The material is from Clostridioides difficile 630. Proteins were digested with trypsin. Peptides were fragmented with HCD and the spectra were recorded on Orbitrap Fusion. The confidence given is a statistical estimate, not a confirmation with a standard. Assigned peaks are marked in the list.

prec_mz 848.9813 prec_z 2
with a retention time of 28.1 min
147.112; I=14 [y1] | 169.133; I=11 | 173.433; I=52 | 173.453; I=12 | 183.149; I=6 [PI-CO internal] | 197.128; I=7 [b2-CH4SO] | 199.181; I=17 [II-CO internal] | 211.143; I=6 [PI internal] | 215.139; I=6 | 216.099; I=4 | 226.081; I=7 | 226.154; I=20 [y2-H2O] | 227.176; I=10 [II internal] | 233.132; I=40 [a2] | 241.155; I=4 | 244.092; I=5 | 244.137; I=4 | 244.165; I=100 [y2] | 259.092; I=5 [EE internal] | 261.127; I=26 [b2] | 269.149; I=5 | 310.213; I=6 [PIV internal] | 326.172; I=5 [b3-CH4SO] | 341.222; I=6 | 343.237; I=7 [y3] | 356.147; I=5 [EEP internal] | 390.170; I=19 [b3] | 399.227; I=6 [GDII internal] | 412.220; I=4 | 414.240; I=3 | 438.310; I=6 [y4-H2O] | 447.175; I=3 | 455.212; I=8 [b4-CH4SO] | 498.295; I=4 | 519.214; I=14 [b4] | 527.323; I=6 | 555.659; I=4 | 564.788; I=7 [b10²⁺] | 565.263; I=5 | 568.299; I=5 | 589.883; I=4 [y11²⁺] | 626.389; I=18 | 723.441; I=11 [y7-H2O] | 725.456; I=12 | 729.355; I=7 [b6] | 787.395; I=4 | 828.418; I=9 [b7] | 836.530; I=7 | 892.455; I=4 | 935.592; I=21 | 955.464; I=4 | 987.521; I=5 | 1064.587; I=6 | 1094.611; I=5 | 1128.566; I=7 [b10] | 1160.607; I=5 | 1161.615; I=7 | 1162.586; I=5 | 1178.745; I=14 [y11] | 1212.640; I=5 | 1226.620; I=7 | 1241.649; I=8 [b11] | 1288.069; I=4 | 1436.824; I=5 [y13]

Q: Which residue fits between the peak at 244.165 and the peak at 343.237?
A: The match is valine (V): gap 99.072, residue mass 99.068.

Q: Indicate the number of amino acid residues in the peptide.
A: 15 residues in total.

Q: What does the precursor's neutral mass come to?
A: First m/z − 1.00728, then × 2: 1695.948 Da.

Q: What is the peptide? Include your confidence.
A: M(ox)IEEPIVKGDIIVPK (prob. 99%)